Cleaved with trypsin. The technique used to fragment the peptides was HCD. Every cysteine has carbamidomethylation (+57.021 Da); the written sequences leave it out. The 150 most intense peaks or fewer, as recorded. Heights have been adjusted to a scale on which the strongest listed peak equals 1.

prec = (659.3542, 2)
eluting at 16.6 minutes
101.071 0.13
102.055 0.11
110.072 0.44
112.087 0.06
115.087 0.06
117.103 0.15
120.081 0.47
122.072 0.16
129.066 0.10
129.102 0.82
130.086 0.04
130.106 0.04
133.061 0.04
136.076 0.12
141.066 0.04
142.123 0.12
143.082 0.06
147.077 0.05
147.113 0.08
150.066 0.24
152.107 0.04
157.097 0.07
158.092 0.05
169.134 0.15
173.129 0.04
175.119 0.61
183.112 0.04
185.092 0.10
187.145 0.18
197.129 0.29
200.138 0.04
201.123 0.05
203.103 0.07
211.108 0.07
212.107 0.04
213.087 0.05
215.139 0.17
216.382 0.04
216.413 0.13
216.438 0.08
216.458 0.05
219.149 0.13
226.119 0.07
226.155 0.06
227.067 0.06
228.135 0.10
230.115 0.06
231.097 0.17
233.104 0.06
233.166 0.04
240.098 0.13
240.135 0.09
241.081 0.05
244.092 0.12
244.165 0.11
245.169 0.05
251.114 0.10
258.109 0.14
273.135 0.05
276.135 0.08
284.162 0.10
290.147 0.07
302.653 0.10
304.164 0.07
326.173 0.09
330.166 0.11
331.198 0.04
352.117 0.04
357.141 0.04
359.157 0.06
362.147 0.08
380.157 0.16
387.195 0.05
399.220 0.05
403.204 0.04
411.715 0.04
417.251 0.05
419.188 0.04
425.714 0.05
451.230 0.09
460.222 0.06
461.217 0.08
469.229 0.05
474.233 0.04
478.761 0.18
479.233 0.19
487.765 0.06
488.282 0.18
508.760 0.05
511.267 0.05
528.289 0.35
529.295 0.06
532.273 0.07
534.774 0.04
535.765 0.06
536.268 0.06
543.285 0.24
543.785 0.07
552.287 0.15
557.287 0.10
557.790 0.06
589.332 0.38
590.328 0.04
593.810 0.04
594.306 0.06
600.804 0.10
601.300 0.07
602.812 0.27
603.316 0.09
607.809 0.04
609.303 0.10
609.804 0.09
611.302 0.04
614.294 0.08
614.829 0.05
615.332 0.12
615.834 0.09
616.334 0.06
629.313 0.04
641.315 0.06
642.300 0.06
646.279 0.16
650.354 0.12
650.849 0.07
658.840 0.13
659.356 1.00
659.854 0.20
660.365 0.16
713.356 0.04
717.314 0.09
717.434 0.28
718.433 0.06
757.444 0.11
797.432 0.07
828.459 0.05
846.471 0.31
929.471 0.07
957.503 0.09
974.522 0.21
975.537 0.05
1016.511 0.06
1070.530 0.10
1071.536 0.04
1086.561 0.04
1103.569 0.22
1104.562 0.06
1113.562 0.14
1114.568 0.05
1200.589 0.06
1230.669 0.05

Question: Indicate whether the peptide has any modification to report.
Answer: No, none to report.

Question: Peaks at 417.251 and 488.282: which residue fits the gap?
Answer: Delta = 71.031; match: alanine (A) (residue mass 71.037).

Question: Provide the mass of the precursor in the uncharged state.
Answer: A neutral mass of 1316.694 Da follows from (m/z − 1.00728) × 2.

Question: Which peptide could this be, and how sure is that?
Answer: LTEQEKTAIER
Match confidence: secure, 99%
Competing matches: none close

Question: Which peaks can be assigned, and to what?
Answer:
659.36	parent²⁺
175.12	y1
589.33	y5
846.47	y7
197.13	b2-H2O
717.43	y6
602.81	y10²⁺
543.29	y9-H2O²⁺
1103.57	y9
974.52	y8
659.85	parent²⁺ 13C
488.28	y4
187.15	a2
478.76	y8-H2O²⁺
215.14	b2
552.29	y9²⁺
101.07	immonium Q
650.35	parent-H2O²⁺
102.06	immonium E
603.32	y10²⁺ 13C
957.50	y8-NH3
326.17	b3-H2O
451.23	b8²⁺
304.16	y2
543.79	y9-H2O²⁺ 13C
487.77	y8²⁺
112.09	immonium R-NH3
359.16	int(TEQ)
718.43	y6 13C
1104.56	y9 13C
594.31	y10-NH3²⁺
828.46	y7-H2O
417.25	y3
158.09	y1-NH3
593.81	y10-H2O²⁺
1086.56	y9-NH3
Likely also present: VFGSEHKLEDR (2+), giving y2 290.15, y3 419.19, y4 532.27, y5 660.37, y6 797.43